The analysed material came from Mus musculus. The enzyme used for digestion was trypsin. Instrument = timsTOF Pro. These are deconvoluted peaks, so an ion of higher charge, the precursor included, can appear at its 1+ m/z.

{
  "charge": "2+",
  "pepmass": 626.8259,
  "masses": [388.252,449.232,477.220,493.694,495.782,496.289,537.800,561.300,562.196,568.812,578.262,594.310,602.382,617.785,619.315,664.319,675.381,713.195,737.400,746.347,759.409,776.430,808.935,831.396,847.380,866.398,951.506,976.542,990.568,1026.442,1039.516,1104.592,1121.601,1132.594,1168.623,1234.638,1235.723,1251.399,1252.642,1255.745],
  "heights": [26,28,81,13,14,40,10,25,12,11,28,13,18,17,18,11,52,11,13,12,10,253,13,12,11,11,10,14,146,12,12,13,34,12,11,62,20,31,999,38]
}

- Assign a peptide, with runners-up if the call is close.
  MMK(+86.04)TWTLQK 0.90

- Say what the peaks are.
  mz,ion
388.25,y3
449.23,a3
477.22,b3
495.78,y7^2+
561.30,y8^2+
578.26,b4
675.38,y5
746.35,b5-H2O
759.41,y6-NH3
776.43,y6
847.38,b6-H2O
990.57,y7
1104.59,y8-NH3
1121.60,y8
1252.64,prec

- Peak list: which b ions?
  b3 and b4.

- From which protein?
  Leucyl-cystinyl aminopeptidase (Lnpep, Q8C129), residues 606 to 614.